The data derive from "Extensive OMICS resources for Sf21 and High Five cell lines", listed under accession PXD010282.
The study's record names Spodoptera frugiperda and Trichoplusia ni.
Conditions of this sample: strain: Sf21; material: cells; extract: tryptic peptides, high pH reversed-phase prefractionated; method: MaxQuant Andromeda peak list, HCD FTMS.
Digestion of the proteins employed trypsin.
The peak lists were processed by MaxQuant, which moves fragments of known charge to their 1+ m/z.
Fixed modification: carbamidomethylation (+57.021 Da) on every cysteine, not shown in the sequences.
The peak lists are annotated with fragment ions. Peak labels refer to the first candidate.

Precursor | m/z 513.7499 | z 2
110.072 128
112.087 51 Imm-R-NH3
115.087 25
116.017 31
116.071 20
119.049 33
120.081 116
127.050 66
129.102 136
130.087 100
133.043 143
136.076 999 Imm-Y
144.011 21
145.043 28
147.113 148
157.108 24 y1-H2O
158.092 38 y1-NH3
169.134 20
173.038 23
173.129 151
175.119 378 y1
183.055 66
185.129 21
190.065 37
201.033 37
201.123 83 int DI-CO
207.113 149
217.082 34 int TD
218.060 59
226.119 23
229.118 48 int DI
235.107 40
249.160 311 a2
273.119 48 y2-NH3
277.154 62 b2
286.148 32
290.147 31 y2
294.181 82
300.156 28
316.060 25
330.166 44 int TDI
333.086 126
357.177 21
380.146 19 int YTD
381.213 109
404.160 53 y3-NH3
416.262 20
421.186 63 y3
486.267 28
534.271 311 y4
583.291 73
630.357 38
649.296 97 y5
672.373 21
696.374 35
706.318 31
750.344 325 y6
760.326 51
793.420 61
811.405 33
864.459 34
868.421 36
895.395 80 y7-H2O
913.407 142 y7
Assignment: IYTDIMDR - toss-up or LYTDIMDR - toss-up